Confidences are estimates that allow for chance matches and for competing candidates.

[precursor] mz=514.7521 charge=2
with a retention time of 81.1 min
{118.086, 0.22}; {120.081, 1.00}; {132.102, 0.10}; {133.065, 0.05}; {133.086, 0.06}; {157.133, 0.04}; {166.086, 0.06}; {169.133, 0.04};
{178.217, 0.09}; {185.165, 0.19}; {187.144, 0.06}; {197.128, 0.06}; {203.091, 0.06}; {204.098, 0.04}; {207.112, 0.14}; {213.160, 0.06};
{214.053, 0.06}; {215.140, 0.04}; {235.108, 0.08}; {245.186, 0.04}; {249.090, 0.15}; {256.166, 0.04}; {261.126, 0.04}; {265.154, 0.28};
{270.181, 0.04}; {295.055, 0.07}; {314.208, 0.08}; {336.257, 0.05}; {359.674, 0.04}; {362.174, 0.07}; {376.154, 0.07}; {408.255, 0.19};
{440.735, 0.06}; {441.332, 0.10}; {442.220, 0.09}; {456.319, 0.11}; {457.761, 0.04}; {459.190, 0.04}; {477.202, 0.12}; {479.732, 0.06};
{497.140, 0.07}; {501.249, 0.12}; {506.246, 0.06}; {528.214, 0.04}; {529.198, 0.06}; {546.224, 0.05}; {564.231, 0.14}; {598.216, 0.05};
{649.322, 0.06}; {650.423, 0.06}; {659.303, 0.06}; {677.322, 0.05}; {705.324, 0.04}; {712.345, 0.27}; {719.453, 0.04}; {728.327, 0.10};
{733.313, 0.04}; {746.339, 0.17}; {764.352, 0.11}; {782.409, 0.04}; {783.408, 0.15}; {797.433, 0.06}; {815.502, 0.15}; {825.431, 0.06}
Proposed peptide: TM(+15.99)LDSLSFV (confidence 0.99)
Modifications: oxidation on M2 | Calculated mass: 1027.4896 Da | Error: +0.0 ppm | Matched intensity: 46% | Backbone bonds with an ion: 7 of 8 | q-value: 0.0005 | Species: Homo sapiens | Neutral mass: 1027.490 Da | Order not shown by the fragments: T1-M2
What each peak is:
  120.081 imm F
  265.154 y2
  118.086 y1
  746.339 b7-H2O
  249.090 b2
  564.231 b5
  207.112 internal SF-CO
  477.202 b4
  764.352 b7
  235.108 internal SF
  362.174 b3
  376.154 internal M(+15.99)LD
  659.303 b6-H2O
  649.322 y6-H2O
  677.322 b6
  546.224 b5-H2O
  261.126 internal M(+15.99)L
  459.190 b4-H2O

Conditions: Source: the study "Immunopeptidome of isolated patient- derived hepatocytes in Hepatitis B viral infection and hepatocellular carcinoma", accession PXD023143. Sample source (organism): Homo sapiens. Recorded for this sample: extract: HLA-I bound peptides (immunoprecipitation). These peptides were analyzed without prior protease digestion. MS instrument: Orbitrap Fusion Lumos | fragmentation: HCD.